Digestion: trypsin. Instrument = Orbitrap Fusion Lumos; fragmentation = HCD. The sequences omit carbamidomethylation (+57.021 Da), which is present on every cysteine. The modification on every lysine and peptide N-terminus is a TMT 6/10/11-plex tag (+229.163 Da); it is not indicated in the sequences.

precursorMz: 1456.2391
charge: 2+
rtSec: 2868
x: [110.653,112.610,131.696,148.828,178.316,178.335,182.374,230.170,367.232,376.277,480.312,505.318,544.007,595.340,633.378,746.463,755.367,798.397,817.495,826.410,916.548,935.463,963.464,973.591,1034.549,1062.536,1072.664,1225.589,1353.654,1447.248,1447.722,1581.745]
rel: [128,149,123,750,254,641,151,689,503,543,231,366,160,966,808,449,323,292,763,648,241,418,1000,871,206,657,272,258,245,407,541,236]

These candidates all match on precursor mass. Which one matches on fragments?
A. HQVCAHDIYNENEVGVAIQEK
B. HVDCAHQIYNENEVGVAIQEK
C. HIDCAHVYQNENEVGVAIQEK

C

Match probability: 0.99
Ion assignments: cleaved tag (230.170), b_1 (367.232), y_1 (376.277), b_2 (480.312), y_2 (505.318), b_3 (595.340), y_3 (633.378), y_4 (746.463), b_4 (755.367), y_5 (817.495), b_5 (826.410), b_6 (963.464), y_7 (973.591), y_16-H2O++ (1034.549), b_7 (1062.536), y_8 (1072.664), b_8 (1225.589), b_9 (1353.654), precursor-H2O++ (1447.248), precursor-NH3++ (1447.722)